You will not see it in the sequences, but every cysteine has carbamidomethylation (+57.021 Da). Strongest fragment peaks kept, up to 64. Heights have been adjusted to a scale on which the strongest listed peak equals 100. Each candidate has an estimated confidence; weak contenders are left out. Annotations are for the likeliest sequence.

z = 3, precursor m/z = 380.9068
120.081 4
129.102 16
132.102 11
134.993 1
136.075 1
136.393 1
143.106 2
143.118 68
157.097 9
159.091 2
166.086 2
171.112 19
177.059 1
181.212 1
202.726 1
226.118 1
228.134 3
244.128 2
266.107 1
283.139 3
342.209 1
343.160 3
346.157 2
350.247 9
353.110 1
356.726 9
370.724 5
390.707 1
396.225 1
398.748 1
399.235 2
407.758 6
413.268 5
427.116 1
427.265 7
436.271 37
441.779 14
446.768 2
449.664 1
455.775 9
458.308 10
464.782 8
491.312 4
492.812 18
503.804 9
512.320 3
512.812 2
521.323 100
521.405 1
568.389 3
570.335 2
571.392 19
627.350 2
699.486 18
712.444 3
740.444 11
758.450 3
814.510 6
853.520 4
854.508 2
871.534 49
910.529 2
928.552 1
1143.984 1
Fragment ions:
- y1 +L, 132.102
- y4 +RGI, 458.308
- y5 +I, 571.392
- y6 +K, 699.486
- y6²⁺, 350.247
- y7 +D, 814.510
- y7²⁺, 407.758
- y8 +G, 871.534
- y8²⁺, 436.271
- y9²⁺ +I, 492.812
- y10²⁺ +G, 521.323
- b2 +VG, 157.097
- b7²⁺, 342.209
- y8-H2O, 853.520
- y8-NH3, 854.508
- y8-H2O²⁺, 427.265
- y10-H2O²⁺, 512.320
- y10-NH3²⁺, 512.812
- a2, 129.102
- int(GI-CO), 143.118
- int(GI), 171.112
- int(GIG), 228.134
- int(DK), 244.128
- int(GIGD), 343.160
Call: VGIGDKIRGIL
Probability: 99%
Monoisotopic mass: 1139.7026 Da
Precursor mass error: -3.6 ppm
Matched intensity: 77%
Backbone bonds with an ion: 8 of 10
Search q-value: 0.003
Species: Homo sapiens
Neutral mass: 1139.699 Da

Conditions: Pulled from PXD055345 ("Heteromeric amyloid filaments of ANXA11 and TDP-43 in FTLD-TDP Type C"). Sample origin: Homo sapiens. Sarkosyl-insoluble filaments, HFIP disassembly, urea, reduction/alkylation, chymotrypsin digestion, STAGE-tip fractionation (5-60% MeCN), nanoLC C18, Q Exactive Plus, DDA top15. The sample: material: prefrontal cortex, sarkosyl-insoluble filament extract; clinical group: FTLD-TDP type C; extract: sarkosyl-insoluble, chymotrypsin digest; fraction: 1. Enzymatic digestion was performed using chymotrypsin. Recorded with HCD fragmentation (instrument: Q Exactive Plus).